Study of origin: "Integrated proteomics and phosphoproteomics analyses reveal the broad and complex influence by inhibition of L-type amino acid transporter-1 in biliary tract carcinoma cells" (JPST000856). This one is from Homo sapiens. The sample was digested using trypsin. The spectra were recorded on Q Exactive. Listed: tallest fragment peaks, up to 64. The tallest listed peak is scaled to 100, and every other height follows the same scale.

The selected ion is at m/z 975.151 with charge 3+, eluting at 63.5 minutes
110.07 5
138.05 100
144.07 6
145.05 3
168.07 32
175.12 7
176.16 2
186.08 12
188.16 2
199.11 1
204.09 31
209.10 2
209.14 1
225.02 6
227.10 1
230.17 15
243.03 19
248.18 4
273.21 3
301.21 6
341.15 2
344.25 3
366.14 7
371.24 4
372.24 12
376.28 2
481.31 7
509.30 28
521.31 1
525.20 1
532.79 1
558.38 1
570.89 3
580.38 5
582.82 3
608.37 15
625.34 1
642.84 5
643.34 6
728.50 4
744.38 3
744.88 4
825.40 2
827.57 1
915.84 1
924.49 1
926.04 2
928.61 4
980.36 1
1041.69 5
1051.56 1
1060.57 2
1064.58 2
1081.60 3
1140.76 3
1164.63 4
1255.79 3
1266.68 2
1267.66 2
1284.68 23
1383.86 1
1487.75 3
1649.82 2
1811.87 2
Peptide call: [TMT6plex]-AAHVPENS[Phospho]DT[Phospho]EQDVLTVK[TMT6plex]PVR (prob. 99%)
PTMs: a TMT 6/10/11-plex tag on the N-terminus, phosphorylation on S8, phosphorylation on T10 and a TMT 6/10/11-plex tag on K18 | Elemental formula: C114[13C]8H203N31[15N]2O45P2 | Calculated mass: 2922.4295 Da | Intensity explained: 30% | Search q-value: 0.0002 | Species: Homo sapiens | Order not shown by the fragments: P5-Q12, P19-V20
Peaks accounted for: b3 509.30; b4 608.37; whole tag 230.17; b2 372.24; a3 481.31; y1 175.12; b1 301.21; immonium H 110.07; a4 580.38; y7 1041.69; y3 371.24; y6 928.61; y4 728.50; a2 344.25; y8 1140.76; y8²⁺ 570.89; a1 273.21; y9 1255.79; internal PEN 341.15; y5 827.57; internal TVK[TMT6plex] 558.38